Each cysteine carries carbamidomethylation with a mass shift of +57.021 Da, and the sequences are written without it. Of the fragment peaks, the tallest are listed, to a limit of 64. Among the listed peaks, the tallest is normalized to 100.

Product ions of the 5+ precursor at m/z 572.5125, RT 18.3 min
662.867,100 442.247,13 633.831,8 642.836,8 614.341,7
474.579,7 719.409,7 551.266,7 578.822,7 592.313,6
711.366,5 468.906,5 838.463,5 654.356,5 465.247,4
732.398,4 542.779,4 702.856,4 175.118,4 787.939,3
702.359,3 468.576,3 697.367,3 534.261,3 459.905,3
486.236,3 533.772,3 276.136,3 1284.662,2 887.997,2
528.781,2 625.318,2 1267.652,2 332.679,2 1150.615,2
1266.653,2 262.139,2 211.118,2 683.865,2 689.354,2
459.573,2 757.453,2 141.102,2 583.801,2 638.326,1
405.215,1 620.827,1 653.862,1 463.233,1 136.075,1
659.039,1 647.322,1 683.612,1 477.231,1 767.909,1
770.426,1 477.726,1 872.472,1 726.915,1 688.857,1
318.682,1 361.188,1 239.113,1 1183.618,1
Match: KGNNHLGYSLVTHIPAGARDIQIVER
Confidence: very high
Chemical formula: C125H204N40O37 | Calculated monoisotopic mass: 2857.5311 Da | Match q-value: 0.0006 | Protein match: ADAMTS-like protein 2 (Adamtsl2, Q7TSK7) | Residues: 222-247
Fragment ions: 136.08 imm Y, 175.12 y1, 211.12 internal TH-CO, 239.11 internal TH, 276.14 b5++, 332.68 b6++, 361.19 b7++, 442.25 y12+++, 474.58 b13+++, 477.23 b9-H2O++, 477.73 b9-NH3++, 486.24 b9++, 533.77 b10-H2O++, 534.26 b10-NH3++, 542.78 b10++, 551.27 b5, 578.82 y10++, 583.80 b11-NH3++, 592.31 b11++, 614.34 y11++, 633.83 b12-H2O++, 642.84 b12++, 647.32 b6-NH3, 653.86 y12-H2O++, 654.36 y12-NH3++, 659.04 y18+++, 662.87 y12++, 702.36 b13-H2O++, 702.86 b13-NH3++, 711.37 b13++, 719.41 y13++, 732.40 y20+++, 757.45 y6, 767.91 b14++, 787.94 y14++, 838.46 y15++, 872.47 y7, 888.00 y16++, 1183.62 b11, 1266.65 b12-H2O, 1267.65 b12-H2O isotope, 1284.66 b12

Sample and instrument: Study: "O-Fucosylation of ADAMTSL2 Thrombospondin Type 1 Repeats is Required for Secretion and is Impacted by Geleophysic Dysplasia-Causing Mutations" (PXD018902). The material is from Mus musculus. Digest: trypsin. Fragmentation: HCD; instrument: Q Exactive.